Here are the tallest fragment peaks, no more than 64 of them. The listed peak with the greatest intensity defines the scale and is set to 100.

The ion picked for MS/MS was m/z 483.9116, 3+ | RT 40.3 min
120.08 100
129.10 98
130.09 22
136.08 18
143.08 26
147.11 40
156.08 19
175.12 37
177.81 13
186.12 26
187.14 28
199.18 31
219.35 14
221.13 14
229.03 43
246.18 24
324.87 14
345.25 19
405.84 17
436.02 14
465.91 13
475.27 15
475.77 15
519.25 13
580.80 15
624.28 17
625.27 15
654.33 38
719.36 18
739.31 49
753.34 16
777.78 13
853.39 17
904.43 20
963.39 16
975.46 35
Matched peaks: imm(F) 120.08, y(1)-H2O 129.10, y(1)-NH3 130.09, b(2) 143.08, y(1) 147.11, y(2) 246.18, y(3) 345.25, b(5) 475.27, y(11)++ 580.80, y(12)++ 654.33, y(8) 904.43, y(9) 975.46
Suggested sequence: AAFGKADDDDVVVK, 0.99
PTMs: none
Calculated mass: 1448.7147 Da
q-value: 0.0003
Taxon: Homo sapiens
Observed mass: 1448.713 Da

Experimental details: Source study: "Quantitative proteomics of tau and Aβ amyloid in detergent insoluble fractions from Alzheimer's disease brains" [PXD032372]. The sample comes from Homo sapiens. The sample: material: frontal cortex; clinical group: Alzheimer's disease. Digested with trypsin. Fragment spectra were generated by HCD and measured on Orbitrap Eclipse.